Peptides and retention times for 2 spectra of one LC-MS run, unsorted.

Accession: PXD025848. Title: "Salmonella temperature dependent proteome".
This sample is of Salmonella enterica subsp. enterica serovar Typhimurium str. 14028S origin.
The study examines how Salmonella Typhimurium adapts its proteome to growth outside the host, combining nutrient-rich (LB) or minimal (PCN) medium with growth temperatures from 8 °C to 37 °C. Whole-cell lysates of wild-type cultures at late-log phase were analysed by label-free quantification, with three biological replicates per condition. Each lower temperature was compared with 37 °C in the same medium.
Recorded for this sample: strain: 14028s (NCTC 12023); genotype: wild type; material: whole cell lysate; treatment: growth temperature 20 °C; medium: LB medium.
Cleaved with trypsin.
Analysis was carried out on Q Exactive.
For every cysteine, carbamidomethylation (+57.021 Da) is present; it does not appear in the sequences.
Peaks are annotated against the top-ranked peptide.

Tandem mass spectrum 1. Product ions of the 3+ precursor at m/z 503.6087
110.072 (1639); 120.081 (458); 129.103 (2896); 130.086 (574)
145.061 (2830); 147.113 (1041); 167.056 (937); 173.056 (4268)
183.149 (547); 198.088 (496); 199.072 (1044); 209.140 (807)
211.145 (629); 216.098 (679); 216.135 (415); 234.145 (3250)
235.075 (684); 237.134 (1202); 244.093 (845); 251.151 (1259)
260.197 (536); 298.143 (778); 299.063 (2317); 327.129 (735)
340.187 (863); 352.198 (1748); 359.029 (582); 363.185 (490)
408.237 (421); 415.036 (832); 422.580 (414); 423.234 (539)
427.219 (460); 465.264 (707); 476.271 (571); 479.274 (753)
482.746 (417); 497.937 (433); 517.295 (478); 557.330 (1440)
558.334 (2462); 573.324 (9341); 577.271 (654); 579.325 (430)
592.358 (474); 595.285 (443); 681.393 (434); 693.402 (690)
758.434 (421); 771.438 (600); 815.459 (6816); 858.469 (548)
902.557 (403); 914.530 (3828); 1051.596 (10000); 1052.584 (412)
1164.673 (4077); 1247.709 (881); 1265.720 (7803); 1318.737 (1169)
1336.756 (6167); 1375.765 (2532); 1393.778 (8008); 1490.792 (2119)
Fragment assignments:
147.113 y1 +K
234.145 y2 +S
363.185 y3 +E
476.271 y4 +L
573.324 y5 +P
758.434 y7 +GK
815.459 y8 +G
408.237 y8(2+)
914.530 y9 +V
1051.596 y10 +H
1164.673 y11 +L
1265.720 y12 +T
422.580 y12(3+)
1336.756 y13 +A
1393.778 y14 +G
465.264 y14(3+)
173.056 b2 +N[Deamidated]G
244.093 b3 +A
595.285 b6 +TLH
298.143 b6(2+)
129.103 y1-H2O
130.086 y1-NH3
216.135 y2-H2O
517.295 y10-H2O(2+)
1247.709 y12-H2O
1318.737 y13-H2O
1375.765 y14-H2O
327.129 b4-H2O
577.271 b6-H2O
145.061 a2
216.098 a3
497.937 prec-NH3(3+)
183.149 int(PL-CO)
209.140 int(HV-CO)
211.145 int(PL)
237.134 int(HV)
251.151 int(LH)
340.187 int(PLE)
352.198 int(TLH)
423.234 int(ATLH)
427.219 int(PLES)
110.072 imm. H
Candidate: N[Deamidated]GATLHVGGKPLESK 98%
Retention time: 46.4 min

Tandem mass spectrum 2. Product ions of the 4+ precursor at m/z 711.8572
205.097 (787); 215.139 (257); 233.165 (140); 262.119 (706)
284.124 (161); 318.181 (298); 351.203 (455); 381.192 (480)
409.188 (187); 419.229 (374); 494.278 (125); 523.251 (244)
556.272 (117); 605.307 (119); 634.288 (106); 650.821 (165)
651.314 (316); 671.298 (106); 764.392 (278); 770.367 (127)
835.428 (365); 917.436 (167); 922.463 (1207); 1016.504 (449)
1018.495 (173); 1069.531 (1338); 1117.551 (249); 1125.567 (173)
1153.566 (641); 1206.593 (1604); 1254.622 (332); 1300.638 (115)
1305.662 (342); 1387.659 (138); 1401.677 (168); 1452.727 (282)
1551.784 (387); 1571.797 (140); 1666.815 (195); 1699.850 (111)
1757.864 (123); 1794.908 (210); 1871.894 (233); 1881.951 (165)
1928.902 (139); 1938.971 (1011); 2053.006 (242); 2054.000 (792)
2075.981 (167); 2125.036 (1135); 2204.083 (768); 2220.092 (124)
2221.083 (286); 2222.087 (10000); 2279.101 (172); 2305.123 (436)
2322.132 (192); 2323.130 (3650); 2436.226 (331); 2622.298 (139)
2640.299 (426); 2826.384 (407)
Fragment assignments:
351.203 y3 +GFK
523.251 y5 +GN[Deamidated]
651.314 y6 +Q
764.392 y7 +I
835.428 y8 +A
922.463 y9 +S
1069.531 y10 +F
1206.593 y11 +H
1305.662 y12 +V
1452.727 y13 +F
1551.784 y14 +V
1666.815 y15 +D
556.272 y15(3+)
1794.908 y16 +K
1881.951 y17 +S
1938.971 y18 +G
2054.000 y19 +D
2125.036 y20 +A
2222.087 y21 +P
2323.130 y22 +T
2436.226 y23 +I
2640.299 y25 +GF
205.097 b2 +GF
262.119 b3 +G
409.188 b4 +F
770.367 b15(2+)
2322.132 b22
634.288 y6-NH3
1018.495 y19-H2O(2+)
2204.083 y21-H2O
1153.566 y22-NH3(2+)
2622.298 y25-H2O
605.307 b6-H2O
1757.864 b17-H2O
2305.123 b22-NH3
381.192 a4
215.139 int(IT)
284.124 int(PAD)
318.181 int(GFI)
419.229 int(GFIT)
Candidate: GFGFITPADGSKDVFVHFSAIQGN[Deamidated]GFK 98%
Retention time: 114.0 min